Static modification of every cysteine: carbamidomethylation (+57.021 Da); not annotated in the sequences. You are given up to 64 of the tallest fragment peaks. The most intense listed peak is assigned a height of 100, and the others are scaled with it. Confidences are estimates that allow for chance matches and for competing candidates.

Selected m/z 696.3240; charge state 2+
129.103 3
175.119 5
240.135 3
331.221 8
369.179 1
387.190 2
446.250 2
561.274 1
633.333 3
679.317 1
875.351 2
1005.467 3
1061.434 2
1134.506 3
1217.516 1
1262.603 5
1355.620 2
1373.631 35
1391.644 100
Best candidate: EKEISEDDDRR (99%)
Formula: C54H90N18O25; Matched intensity: 75%; Bonds covered: 7 of 10; Protein match: Ribosome-recycling factor (frr, A0ABD0BS30); Location: 145-155; Residues the ladder does not order: I4-D7
Fragment ions:
y1	175.119
b2-18	240.135
y2	331.221
b3-18	369.179
b3	387.190
y3	446.250
y4	561.274
y7-17	875.351
y8	1005.467
b9	1061.434
y9	1134.506
y10	1262.603
parent	1391.644

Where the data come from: The analysed material came from Enterobacter cloacae. Recorded for this sample: strain: ATCC 23355; material: cell lysate; extract: streptavidin enrichment of click-labelled proteins. The sample was digested using trypsin. Acquisition instrument: Q Exactive Plus. The peak lists were processed by MaxQuant, which moves fragments of known charge to their 1+ m/z.